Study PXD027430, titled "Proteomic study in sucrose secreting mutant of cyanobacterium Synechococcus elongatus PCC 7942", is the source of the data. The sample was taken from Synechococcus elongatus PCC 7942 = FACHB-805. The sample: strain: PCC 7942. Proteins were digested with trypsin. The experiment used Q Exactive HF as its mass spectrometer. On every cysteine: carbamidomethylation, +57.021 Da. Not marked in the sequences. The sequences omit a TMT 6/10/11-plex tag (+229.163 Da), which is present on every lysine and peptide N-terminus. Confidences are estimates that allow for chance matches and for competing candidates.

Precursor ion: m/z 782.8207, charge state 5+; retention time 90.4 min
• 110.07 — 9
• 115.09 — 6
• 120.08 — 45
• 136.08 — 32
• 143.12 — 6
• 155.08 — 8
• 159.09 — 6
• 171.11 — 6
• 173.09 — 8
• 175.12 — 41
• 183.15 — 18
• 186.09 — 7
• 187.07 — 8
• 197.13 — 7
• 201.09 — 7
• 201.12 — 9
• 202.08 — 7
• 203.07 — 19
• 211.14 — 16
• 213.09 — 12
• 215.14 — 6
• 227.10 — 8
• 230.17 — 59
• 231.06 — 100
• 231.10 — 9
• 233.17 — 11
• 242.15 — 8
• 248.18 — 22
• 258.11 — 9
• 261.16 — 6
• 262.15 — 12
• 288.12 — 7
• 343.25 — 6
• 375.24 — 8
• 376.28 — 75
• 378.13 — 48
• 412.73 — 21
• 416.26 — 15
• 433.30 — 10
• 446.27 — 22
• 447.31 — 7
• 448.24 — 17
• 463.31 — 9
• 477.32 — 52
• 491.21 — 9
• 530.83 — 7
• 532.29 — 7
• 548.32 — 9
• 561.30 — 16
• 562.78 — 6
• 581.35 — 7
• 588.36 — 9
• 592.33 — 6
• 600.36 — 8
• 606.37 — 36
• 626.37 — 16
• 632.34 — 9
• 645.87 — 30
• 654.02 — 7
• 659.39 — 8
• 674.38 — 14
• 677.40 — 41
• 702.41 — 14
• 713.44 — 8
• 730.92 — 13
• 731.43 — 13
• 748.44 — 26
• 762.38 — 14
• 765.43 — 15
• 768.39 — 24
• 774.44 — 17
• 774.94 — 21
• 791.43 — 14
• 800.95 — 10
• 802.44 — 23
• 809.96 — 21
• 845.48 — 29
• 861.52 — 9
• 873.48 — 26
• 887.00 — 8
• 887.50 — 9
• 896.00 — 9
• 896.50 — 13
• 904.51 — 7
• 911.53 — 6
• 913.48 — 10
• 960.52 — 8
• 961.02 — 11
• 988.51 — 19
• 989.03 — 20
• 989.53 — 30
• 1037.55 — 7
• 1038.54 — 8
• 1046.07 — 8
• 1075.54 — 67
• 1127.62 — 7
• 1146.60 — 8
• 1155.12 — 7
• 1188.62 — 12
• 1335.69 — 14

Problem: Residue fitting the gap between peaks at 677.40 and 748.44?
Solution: The observed gap, 71.04, agrees with the residue mass of alanine (A), 71.04.

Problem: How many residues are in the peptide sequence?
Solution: The peptide has 32 residues.

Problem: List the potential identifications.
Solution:
  SVTDKATELGSAATEGLSNLQESATELAAETK [99%]

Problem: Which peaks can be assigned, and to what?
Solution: y_1 = 376.28 | y_2 = 477.32 | y_3 = 606.37 | y_4 = 677.40 | y_5 = 748.44 | y_6 = 861.52 | y_20^2 = 1146.60 | b_4 = 632.34 | b_6^2 = 530.83 | b_7^2 = 581.35 | b_8^2 = 645.87 | b_9^2 = 702.41 | b_10^2 = 730.92 | b_11^2 = 774.44 | b_12^2 = 809.96 | b_13^2 = 845.48 | b_14^2 = 896.00 | b_15^2 = 960.52 | b_16^2 = 989.03 | y_3-H2O = 588.36 | y_4-H2O = 659.39 | b_11-H2O^2 = 765.43 | b_12-H2O^2 = 800.95 | b_14-H2O^2 = 887.00 | int(TEG) = 288.12 | cleaved tag = 230.17 | b_10^2+i = 731.43 | b_11^2+i = 774.94 | b_14-H2O^2+i = 887.50 | b_14^2+i = 896.50 | b_15^2+i = 961.02 | b_16^2+i = 989.53
Probable co-eluting peptide: QAYAQLYELGFTSLPYPR, 3+, precursor 782.75. Ions: y_1 = 175.12 | y_4 = 532.29 | b_3 = 592.33 | b_5 = 791.43 | b_6 = 904.51 | y_9 = 1037.55